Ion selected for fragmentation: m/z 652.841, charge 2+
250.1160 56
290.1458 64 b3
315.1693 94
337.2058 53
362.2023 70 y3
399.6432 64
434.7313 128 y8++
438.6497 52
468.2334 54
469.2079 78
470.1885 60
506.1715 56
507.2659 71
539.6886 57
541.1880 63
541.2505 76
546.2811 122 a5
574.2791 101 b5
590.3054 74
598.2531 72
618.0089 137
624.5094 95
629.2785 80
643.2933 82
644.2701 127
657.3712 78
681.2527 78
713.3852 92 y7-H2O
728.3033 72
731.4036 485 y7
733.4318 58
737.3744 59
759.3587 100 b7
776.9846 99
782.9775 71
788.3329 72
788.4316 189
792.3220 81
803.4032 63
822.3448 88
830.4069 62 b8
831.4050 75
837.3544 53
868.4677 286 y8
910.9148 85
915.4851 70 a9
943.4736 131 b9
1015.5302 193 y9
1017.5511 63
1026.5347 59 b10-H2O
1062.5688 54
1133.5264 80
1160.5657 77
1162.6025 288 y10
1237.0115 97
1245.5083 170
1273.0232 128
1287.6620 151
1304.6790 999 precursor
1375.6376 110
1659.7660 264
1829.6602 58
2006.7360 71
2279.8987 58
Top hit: AAFFHGQALTNK, secure, 99%
Molecular formula: C60H89N17O16 | Explained intensity: 44% | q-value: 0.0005 | Protein match: Ceruloplasmin (CP, P00450) | Position in protein: 296-307 | Protein's organism: Homo sapiens | Cleavage: one end was not made by the enzyme

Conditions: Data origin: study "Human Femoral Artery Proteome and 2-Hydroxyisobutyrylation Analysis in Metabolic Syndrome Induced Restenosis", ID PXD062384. The sample material stems from Homo sapiens. Proteolysis was carried out with trypsin. Measured on timsTOF Pro. Multiply charged fragments may be listed at their singly charged m/z, since the data were charge-deconvoluted.